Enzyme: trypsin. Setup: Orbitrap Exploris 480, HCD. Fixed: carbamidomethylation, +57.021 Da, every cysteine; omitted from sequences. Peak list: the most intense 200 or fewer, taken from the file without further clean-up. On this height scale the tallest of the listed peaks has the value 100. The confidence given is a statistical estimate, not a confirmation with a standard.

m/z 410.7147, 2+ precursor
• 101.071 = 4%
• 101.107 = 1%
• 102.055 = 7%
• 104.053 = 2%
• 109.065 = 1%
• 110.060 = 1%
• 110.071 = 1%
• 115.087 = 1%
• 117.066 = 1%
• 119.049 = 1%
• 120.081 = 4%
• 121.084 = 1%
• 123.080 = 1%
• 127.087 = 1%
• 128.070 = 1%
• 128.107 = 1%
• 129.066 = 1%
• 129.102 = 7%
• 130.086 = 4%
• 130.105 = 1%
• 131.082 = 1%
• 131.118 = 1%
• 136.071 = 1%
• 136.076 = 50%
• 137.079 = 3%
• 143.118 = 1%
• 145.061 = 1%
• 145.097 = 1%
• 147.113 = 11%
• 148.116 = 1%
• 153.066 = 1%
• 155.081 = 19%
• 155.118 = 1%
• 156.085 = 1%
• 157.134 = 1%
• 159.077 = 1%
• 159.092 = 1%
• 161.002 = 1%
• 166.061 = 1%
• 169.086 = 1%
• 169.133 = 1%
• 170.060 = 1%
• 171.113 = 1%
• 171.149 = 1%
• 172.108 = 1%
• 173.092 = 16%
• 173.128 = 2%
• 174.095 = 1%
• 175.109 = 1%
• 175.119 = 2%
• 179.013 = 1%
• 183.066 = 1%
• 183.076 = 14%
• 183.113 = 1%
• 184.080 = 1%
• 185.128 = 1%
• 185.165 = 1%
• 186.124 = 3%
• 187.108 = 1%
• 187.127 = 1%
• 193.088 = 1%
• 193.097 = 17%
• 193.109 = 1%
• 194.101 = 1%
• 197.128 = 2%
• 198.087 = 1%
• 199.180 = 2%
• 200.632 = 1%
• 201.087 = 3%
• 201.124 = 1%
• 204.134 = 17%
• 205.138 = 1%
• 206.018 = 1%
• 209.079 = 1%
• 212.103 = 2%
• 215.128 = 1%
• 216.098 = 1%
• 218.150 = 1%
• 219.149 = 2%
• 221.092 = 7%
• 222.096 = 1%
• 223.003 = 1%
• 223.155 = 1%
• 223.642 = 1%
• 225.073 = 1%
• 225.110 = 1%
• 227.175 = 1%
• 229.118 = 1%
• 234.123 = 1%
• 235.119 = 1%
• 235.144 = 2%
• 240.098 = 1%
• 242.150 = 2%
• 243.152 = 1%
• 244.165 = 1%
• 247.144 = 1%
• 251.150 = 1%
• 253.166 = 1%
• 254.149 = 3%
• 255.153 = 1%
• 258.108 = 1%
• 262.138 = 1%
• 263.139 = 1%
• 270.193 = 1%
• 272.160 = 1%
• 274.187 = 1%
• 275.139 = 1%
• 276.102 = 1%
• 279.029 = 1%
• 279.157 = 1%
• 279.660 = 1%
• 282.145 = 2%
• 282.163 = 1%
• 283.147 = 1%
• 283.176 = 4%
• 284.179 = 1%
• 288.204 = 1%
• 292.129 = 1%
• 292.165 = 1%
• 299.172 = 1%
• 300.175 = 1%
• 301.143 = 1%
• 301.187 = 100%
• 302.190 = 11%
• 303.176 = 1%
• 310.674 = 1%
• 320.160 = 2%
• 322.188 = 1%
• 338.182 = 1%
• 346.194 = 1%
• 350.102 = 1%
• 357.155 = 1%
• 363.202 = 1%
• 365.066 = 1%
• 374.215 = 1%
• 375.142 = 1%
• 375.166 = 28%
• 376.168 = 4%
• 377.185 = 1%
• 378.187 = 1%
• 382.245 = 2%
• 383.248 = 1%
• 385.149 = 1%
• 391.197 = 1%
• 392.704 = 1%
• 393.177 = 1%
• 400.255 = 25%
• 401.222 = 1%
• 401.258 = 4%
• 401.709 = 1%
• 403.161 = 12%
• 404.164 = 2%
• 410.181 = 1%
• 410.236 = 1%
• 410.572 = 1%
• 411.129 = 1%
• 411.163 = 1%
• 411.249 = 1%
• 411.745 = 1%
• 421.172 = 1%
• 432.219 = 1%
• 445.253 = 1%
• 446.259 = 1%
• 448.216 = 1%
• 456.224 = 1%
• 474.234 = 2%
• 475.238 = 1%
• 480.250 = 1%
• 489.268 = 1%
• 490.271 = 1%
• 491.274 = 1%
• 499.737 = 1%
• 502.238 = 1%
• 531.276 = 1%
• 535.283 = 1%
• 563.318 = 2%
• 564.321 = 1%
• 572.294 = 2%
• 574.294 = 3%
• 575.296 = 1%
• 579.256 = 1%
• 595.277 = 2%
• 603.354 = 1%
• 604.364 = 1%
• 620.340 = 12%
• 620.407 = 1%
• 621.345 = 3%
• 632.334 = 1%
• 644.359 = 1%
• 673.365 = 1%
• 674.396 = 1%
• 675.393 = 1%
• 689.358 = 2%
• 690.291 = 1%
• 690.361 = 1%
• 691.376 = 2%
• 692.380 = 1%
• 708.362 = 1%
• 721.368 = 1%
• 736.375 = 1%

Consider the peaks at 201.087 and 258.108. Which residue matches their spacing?
The residue matching the gap of 57.021 is glycine (G), residue mass 57.021.

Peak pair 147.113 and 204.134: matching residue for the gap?
Peak-to-peak difference 57.021; matches glycine (G), residue mass 57.021.

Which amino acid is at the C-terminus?
Lysine [K].

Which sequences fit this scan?
1. EAGYVPGK | 99%

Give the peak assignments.
147.11 y1 | 204.13 y2 | 301.19 y3 | 400.26 y4 | 200.63 y4++ | 563.32 y5 | 282.16 y5++ | 620.34 y6 | 310.67 y6++ | 691.38 y7 | 346.19 y7++ | 201.09 b2 | 258.11 b3 | 421.17 b4 | 129.10 y1-H2O | 130.09 y1-NH3 | 186.12 y2-H2O | 187.11 y2-NH3 | 283.18 y3-H2O | 382.25 y4-H2O | 183.08 b2-H2O | 240.10 b3-H2O | 403.16 b4-H2O | 102.06 a1 | 173.09 a2 | 393.18 a4 | 401.71 p-H2O++ | 101.07 int(AG-CO) | 127.09 int(PG-CO) | 129.07 int(AG) | 155.08 int(PG) | 169.13 int(VP-CO) | 193.10 int(GY-CO) | 197.13 int(VP) | 221.09 int(GY) | 235.14 int(YV-CO) | 254.15 int(VPG) | 263.14 int(YV) | 292.13 int(AGY) | 320.16 int(GYV) | 391.20 int(AGYV) | 101.11 immonium K | 136.08 immonium Y | 130.11 y1-H2O isotope | 137.08 immonium Y isotope | 148.12 y1 isotope | 156.09 int(PG) isotope | 174.10 a2 isotope | 184.08 b2-H2O isotope | 187.13 y2-H2O isotope | 194.10 int(GY-CO) isotope | 205.14 y2 isotope | 222.10 int(GY) isotope | 255.15 int(VPG) isotope | 284.18 y3-H2O isotope | 302.19 y3 isotope | 383.25 y4-H2O isotope | 401.26 y4 isotope | 404.16 b4-H2O isotope | 564.32 y5 isotope | 621.35 y6 isotope | 692.38 y7 isotope

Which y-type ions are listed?
y1, y2, y3, y4, y5, y6 and y7.

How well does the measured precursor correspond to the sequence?
Calculated m/z: 410.7136; error: +2.7 ppm.

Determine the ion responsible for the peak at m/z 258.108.
m/z 258.108 corresponds to b3, i.e. the first 3 residues (EAG), charge 1+.